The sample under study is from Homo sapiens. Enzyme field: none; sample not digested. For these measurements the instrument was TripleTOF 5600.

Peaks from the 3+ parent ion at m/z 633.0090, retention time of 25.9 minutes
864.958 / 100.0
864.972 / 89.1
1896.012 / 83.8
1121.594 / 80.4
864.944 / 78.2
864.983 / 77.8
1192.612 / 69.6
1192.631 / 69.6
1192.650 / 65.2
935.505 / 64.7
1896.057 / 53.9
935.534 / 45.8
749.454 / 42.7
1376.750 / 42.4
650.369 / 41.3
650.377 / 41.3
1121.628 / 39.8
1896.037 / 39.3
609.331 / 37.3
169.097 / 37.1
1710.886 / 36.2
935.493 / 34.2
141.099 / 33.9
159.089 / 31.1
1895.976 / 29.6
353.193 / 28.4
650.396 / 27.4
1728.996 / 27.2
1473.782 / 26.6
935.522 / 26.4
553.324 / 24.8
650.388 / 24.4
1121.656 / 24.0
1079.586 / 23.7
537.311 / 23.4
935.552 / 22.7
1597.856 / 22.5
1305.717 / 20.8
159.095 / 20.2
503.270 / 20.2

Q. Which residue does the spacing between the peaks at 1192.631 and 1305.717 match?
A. Difference 113.086, in line with leucine or isoleucine (L/I) (residue mass 113.084).

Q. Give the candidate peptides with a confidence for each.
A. APPGTPAIAWGEVPRHQL
Certainty: 99%

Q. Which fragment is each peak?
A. {"864.958": "y16^2", "1121.594": "y9", "1192.631": "y10", "935.505": "y8", "749.454": "y6", "1376.750": "y12", "650.377": "y5", "609.331": "y17^3", "169.097": "b2", "159.089": "immonium W", "1473.782": "y13", "553.324": "y4", "1305.717": "y11", "503.270": "b6-H2O"}